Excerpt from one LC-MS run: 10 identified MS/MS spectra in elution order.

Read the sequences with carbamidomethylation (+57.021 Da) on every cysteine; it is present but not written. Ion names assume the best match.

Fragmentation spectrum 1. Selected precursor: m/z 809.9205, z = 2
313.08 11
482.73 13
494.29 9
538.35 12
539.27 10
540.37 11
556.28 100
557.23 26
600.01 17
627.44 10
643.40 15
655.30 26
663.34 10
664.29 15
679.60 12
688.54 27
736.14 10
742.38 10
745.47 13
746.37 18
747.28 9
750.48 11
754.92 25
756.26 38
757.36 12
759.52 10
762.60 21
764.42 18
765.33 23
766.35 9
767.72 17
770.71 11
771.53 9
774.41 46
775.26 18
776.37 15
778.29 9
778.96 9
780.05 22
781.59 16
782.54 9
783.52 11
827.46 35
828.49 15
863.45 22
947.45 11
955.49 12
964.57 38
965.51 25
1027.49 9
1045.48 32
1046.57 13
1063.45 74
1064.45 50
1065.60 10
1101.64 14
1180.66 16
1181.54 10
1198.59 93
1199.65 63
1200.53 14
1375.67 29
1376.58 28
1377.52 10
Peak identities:
- y5+, 556.28
- y11+, 1198.59
- b9+, 1063.45
- y11+ isotope, 1199.65
- b9+ isotope, 1064.45
- b6-H2O+, 774.41
- y7+, 756.26
- y9+, 964.57
- y8+, 827.46
- b9-H2O+, 1045.48
- b12+, 1375.67
- b12+ isotope, 1376.58
- b5+ or y6+, 655.30
- y5+ isotope, 557.23
- y9+ isotope, 965.51
- b7+, 863.45
- a6+, 764.42
- y11++, 600.01
- y11-H2O+, 1180.66
- y8+ isotope, 828.49
- y10+, 1101.64
- y13++, 745.47
- b9-H2O+ isotope, 1046.57
- y9++ or b8++, 482.73
- y5-H2O+, 538.35
- y7+ isotope, 757.36
- b8-NH3+ or y9-NH3+, 947.45
- y11-H2O+ isotope, 1181.54
- a5+, 627.44
Likeliest peptide: [Acetyl]-SYKPHHATVPTNPK
Certainty: 0.99
Precursor error: +0.1 ppm; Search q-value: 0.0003

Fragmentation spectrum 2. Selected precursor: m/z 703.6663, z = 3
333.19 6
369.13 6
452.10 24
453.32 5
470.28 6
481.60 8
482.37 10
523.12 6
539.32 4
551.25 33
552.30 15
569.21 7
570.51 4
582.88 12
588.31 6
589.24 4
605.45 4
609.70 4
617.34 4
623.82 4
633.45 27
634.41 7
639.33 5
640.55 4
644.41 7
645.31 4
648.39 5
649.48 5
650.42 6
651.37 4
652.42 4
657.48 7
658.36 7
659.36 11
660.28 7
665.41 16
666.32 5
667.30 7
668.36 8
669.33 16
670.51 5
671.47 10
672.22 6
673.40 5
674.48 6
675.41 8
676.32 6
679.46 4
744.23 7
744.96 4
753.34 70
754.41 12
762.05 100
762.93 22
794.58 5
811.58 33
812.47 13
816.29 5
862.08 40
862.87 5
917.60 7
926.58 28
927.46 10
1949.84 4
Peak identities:
- y13++, 762.05
- y13-H2O++ or y13-NH3++, 753.34
- y15++, 862.08
- y4-NH3+, 551.25
- y14++, 811.58
- y16++, 926.58
- y11++, 633.45
- y5+, 665.41
- y4-NH3+ isotope, 552.30
- y10++, 582.88
- b12-H2O++, 657.48
- y5++, 333.19
- b4-H2O+, 470.28
- b3-H2O+, 369.13
- y5-NH3+, 648.39
- y9++, 539.32
Likeliest peptide: EQETVQETSDSPLPQQHR
Certainty: 0.99
Precursor error: +0.0 ppm; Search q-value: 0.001

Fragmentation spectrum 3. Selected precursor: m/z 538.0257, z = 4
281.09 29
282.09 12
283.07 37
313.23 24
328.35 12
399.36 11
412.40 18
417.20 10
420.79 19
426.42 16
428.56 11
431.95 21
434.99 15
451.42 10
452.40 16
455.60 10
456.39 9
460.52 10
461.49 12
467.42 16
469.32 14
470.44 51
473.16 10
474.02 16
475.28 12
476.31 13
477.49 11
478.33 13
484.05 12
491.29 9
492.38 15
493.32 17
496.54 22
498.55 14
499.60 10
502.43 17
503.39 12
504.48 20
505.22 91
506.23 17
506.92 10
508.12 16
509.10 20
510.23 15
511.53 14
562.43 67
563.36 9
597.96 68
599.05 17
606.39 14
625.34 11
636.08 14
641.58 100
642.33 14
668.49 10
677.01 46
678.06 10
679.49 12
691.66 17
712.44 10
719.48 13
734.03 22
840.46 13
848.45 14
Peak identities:
- y13++, 641.58
- y12++, 597.96
- y11++, 562.43
- y9++, 470.44
- y14++, 677.01
- y15++, 734.03
- b9++, 478.33
- y8+, 840.46
- b14++, 719.48
- y6+, 625.34
- y7+, 712.44
Likeliest peptide: LEHGM[Oxidation]VNASAAIVQSNLHGGK
Certainty: 0.99
Precursor error: -0.4 ppm; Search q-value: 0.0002

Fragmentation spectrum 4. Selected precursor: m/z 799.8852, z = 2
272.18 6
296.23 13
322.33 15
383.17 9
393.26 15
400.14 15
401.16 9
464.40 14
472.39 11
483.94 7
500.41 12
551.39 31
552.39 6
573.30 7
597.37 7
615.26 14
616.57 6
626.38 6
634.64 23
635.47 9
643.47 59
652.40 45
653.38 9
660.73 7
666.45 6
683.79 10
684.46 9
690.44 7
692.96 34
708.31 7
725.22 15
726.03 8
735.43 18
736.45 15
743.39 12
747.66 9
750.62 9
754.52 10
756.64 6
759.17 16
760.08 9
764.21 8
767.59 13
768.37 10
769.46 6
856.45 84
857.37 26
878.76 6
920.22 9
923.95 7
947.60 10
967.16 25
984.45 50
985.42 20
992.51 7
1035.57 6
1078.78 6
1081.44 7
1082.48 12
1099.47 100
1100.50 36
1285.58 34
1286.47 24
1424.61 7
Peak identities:
- y10+, 1099.47
- y8+, 856.45
- y11++, 643.47
- y9+, 984.45
- y6+, 652.40
- y10+ isotope, 1100.50
- y11+, 1285.58
- y12++, 692.96
- y5+, 551.39
- y8+ isotope, 857.37
- y11+ isotope, 1286.47
- y9+ isotope, 985.42
- y7++, 400.14
- y2+, 322.33
- y3+, 393.26
- y4+, 464.40
- b5+, 615.26
- b3-H2O+, 296.23
- y10-NH3+, 1082.48
- b4+, 500.41
- b6+, 743.39
- a4+, 472.39
- b8+, 947.60
- y6+ isotope, 653.38
- y10-H2O+, 1081.44
- y9-H2O++, 483.94
- b13+, 1424.61
- b5-H2O+, 597.37
- y5+ isotope, 552.39
Likeliest peptide: LTVWDQGM[Oxidation]TSAAFR
Certainty: 0.99
Precursor error: -0.0 ppm; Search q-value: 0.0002

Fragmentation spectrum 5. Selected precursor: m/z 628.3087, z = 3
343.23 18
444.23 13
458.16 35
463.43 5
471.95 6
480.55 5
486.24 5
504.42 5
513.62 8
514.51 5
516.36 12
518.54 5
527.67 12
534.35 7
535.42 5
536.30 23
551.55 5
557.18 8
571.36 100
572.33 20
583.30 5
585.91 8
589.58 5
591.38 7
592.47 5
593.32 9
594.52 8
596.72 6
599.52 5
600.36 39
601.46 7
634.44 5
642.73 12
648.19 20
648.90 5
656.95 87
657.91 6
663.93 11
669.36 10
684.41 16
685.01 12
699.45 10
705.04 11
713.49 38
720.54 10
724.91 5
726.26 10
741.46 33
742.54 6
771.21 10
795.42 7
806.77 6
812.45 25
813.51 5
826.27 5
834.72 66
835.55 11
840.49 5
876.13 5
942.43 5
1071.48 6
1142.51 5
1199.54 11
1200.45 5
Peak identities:
- y5+, 571.36
- b11++, 656.95
- b10++, 600.36
- b12++, 713.49
- y4+, 458.16
- y7+, 741.46
- y8+, 812.45
- y5+ isotope, 572.33
- y3+, 343.23
- y6+, 684.41
- b4-H2O+, 516.36
- b10+, 1199.54
- b13++, 771.21
- b4+, 534.35
- b8+, 1071.48
- y7+ isotope, 742.54
- y8+ isotope, 813.51
- b10+ isotope, 1200.45
- b7+, 942.43
- b9+, 1142.51
- y13++, 724.91
Likeliest peptide: DRYVNM[Oxidation]FEAGIIDPAR
Certainty: 0.99
Precursor error: -0.0 ppm; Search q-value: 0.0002

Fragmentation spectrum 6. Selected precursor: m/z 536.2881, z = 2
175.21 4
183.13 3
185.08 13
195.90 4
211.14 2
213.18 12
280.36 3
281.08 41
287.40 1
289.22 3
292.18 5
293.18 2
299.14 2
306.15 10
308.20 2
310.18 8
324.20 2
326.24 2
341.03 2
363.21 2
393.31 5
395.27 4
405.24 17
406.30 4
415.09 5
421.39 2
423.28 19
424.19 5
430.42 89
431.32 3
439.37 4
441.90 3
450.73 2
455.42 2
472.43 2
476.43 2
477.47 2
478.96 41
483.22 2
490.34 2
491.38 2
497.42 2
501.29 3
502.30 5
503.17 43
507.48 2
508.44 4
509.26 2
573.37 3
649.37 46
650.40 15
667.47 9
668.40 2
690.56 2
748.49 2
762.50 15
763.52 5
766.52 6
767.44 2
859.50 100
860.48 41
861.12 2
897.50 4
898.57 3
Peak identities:
- y7+, 859.50
- y7++, 430.42
- y5+, 649.37
- y7+ isotope, 860.48
- y8++, 478.96
- b4+, 423.28
- y3+, 405.24
- y6+, 762.50
- y5+ isotope, 650.40
- a2+, 185.08
- b2+, 213.18
- y2+, 306.15
- b6+, 667.47
- b3+, 310.18
- b7+, 766.52
- b3-H2O+, 292.18
- b4+ isotope, 424.19
- y6+ isotope, 763.52
- y3+ isotope, 406.30
- a4+, 395.27
- b8+, 897.50
- y1+, 175.21
- y2-NH3+, 289.22
- b8+ isotope, 898.57
- b7-H2O+, 748.49
- b6+ isotope, 668.40
- b7+ isotope, 767.44
Likeliest peptide: DPPLLMVMR
Certainty: 0.99
Precursor error: -0.0 ppm; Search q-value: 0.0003

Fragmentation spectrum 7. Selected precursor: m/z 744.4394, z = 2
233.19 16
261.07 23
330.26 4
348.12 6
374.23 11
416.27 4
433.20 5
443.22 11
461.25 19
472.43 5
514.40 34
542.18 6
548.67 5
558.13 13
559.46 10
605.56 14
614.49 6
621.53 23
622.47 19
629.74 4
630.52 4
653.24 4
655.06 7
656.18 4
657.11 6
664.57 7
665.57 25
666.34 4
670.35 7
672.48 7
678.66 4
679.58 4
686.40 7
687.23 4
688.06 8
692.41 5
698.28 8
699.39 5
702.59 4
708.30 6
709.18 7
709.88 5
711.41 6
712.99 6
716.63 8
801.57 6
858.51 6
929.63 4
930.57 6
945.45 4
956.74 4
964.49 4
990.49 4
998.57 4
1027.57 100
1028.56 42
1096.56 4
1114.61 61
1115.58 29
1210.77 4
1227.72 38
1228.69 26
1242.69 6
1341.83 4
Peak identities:
- y9+, 1027.57
- y10+, 1114.61
- y9+ isotope, 1028.56
- y11+, 1227.72
- y9++, 514.40
- y10+ isotope, 1115.58
- y11+ isotope, 1228.69
- b2+, 261.07
- b4+, 461.25
- a2+, 233.19
- y11-H2O++, 605.56
- y10++ or b5+, 558.13
- b3+, 374.23
- b4-H2O+, 443.22
- y5+, 559.46
- y12++, 688.06
- y6+, 672.48
- y11++, 614.49
- b11+, 1242.69
- y7+, 801.57
- y8+, 930.57
- a4+, 433.20
- y4+, 472.43
- b12+, 1341.83
- b9-H2O+, 998.57
- y10-H2O+, 1096.56
Likeliest peptide: IFLSPEEISLLVK
Certainty: 0.99
Precursor error: -0.3 ppm; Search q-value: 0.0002

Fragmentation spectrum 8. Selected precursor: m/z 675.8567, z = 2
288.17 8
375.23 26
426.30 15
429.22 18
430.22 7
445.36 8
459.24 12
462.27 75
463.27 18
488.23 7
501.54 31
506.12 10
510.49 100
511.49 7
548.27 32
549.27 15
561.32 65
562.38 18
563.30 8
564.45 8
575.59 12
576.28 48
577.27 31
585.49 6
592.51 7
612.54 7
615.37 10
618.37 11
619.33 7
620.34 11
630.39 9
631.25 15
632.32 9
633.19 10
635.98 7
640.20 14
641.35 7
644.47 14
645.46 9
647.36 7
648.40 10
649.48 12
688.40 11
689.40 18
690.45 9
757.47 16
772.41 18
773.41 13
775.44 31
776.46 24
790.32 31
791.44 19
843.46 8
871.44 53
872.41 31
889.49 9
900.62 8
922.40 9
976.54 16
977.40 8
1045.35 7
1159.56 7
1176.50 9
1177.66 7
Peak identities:
- y9++, 510.49
- y4+, 462.27
- y5+, 561.32
- b8-H2O+, 871.44
- b5+, 576.28
- a5+, 548.27
- y7+, 775.44
- b8-H2O+ isotope, 872.41
- b7+, 790.32
- y3+, 375.23
- b7+ isotope, 791.44
- b7-H2O+, 772.41
- y4+ isotope, 463.27
- b6+, 689.40
- y5+ isotope, 562.38
- b4+, 429.22
- y7-H2O+, 757.47
- b9+, 976.54
- y11++, 620.34
- b6+ isotope, 690.45
- b8+, 889.49
- y8+, 922.40
- b11+, 1176.50
- b9+ isotope, 977.40
- y2+, 288.17
- b11-NH3+, 1159.56
- b11+ isotope, 1177.66
- b4+ isotope, 430.22
- b10-H2O+, 1045.35
Likeliest peptide: [Gln->pyro-Glu]-QGYPFLTVSSLR
Certainty: 0.99
Precursor error: +0.7 ppm; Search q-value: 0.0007

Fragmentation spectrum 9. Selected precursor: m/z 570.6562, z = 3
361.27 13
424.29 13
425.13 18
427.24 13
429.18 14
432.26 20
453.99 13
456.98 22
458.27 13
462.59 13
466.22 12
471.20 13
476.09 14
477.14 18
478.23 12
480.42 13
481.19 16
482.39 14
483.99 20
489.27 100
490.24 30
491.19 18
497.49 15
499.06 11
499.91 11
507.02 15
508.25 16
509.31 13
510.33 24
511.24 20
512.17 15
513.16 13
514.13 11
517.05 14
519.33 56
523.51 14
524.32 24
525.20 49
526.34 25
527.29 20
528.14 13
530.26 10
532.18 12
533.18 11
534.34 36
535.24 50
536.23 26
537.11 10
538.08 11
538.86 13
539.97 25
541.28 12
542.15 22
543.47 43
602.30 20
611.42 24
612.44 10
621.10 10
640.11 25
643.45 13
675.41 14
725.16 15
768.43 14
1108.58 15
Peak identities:
- y5+, 489.27
- b10++, 519.33
- y11++, 534.34
- y5+ isotope, 490.24
- b13++, 640.11
- b12++, 611.42
- y6+, 602.30
- y4+, 432.26
- b9++, 483.99
- b15++, 725.16
- b11+, 1108.58
- b14++, 675.41
- y9++, 429.18
- b16++, 768.43
- b8++, 427.24
- y3+, 361.27
Likeliest peptide: TDANLQPLLAALGAVSR
Certainty: 0.90
Precursor error: -0.2 ppm; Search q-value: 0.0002

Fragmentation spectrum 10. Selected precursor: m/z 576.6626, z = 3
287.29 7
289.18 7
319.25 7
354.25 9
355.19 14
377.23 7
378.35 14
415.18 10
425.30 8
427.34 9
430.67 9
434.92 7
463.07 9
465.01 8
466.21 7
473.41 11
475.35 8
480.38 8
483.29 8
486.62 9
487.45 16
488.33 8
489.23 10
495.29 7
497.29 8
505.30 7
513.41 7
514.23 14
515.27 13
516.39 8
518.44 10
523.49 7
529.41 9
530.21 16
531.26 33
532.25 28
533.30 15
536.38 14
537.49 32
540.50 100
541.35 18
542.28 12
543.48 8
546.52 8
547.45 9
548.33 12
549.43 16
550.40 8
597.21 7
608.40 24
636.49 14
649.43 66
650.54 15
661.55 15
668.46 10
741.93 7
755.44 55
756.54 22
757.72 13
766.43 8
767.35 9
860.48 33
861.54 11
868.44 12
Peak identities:
- y9++, 540.50
- b6+, 649.43
- y6+, 755.44
- b8+, 860.48
- y5+, 608.40
- y6+ isotope, 756.54
- b9++, 487.45
- b6+ isotope, 650.54
- y6++, 378.35
- b5+, 536.38
- y7+, 868.44
- b8+ isotope, 861.54
- b12++, 668.46
- y13++, 766.43
- y7++, 434.92
Likeliest peptide: VPPELLPNIFNTVFK
Certainty: 0.90
Precursor error: +0.1 ppm; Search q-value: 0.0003

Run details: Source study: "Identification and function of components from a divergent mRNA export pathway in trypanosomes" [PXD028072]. Organism(s): Trypanosoma cruzi Dm28c. The study looks for protein interactors of the mRNA export factors TcSub2 and TceIF4AIII in Trypanosoma cruzi, to find new parts of the trypanosome mRNA maturation and export machinery. Each bait purification is paired with a wild-type control purification. Conditions of this sample: strain: Dm28c; genotype: wild type. Proteolysis was carried out with trypsin. The mass spectrometer was LTQ Orbitrap XL ETD. Expect fragment mass errors of up to 0.5 m/z.